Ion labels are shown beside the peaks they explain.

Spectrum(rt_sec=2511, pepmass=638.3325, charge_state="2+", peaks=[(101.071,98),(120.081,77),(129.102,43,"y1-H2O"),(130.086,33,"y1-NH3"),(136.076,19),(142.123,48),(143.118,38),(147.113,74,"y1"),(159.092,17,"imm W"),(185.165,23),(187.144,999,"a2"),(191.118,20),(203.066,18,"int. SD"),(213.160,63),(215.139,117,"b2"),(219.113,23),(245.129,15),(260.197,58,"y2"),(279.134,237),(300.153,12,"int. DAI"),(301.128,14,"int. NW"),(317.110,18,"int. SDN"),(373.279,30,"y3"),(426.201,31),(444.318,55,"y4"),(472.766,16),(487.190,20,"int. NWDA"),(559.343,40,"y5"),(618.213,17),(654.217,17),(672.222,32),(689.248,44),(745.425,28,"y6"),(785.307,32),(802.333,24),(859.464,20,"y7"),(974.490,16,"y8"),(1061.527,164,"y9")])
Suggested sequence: TISDNWDAILK
Confidence: high
Not ruled out: none close
Backbone bonds with an ion: 9 of 10
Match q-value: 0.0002
Precursor neutral mass: 1274.650 Da
Stretches of unproven order: T1-I2

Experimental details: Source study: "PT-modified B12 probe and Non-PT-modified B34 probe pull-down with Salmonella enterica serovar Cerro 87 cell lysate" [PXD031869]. The sample analysed here came from Salmonella enterica subsp. enterica serovar Cerro. Conditions of this sample: strain: Cerro 87; material: cell lysate pull-down; medium: LB; treatment: PT-modified DNA probe B12 pull-down. Peptides were generated by digestion with trypsin. Which instrument? Q Exactive.